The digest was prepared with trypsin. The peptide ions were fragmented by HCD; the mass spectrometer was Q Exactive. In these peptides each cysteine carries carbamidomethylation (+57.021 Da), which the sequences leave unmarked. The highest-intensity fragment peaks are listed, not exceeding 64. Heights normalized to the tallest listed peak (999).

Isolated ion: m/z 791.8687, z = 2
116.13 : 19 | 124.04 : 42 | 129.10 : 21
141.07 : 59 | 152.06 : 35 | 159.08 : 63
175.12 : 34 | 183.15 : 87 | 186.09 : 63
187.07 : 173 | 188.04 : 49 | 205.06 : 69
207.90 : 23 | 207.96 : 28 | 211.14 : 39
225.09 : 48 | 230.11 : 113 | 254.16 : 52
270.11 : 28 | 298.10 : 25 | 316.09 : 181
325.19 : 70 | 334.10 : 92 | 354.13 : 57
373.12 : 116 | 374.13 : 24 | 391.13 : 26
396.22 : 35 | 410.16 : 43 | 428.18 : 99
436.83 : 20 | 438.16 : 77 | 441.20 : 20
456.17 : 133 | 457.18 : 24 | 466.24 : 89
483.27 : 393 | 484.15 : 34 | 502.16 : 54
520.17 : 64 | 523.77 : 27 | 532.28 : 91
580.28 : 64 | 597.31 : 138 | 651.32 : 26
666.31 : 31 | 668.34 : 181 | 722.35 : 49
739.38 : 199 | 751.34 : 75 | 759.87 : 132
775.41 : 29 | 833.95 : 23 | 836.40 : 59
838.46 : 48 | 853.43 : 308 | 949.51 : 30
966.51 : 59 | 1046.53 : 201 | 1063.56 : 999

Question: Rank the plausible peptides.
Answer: GEEGM[Oxidation]PLNAANPRPN
Probability correct: 99%

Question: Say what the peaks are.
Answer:
* 230.11 = y2
* 483.27 = y4
* 597.31 = y5
* 668.34 = y6
* 739.38 = y7
* 853.43 = y8
* 966.51 = y9
* 1063.56 = y10
* 532.28 = y10 2+
* 187.07 = b2
* 520.17 = b5
* 466.24 = y4-NH3
* 580.28 = y5-NH3
* 651.32 = y6-NH3
* 722.35 = y7-NH3
* 836.40 = y8-NH3
* 1046.53 = y10-NH3
* 523.77 = y10-NH3 2+
* 298.10 = b3-H2O
* 456.17 = b5-CH4SO
* 502.16 = b5-H2O
* 666.31 = b7-CH4SO
* 159.08 = a2
* 759.87 = precursor-CH4SO 2+
* 183.15 = int(PL-CO)
* 186.09 = int(NA)
* 205.06 = int(GM[Oxidation])
* 211.14 = int(PL)
* 254.16 = int(PR)
* 316.09 = int(EGM[Oxidation]-H2O)
* 325.19 = int(PLN)
* 334.10 = int(EGM[Oxidation])
* 396.22 = int(PLNA)

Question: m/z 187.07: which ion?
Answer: At m/z 187.07 the ion is b2, which denotes the first 2 residues (GE), charge 1+.

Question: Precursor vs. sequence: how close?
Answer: The m/z calculates to 791.8676, so the error is +1.4 ppm.

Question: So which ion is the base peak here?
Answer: m/z 1063.56 is labelled y10, which refers to the last 10 residues (PLNAANPRPN), charge 1+.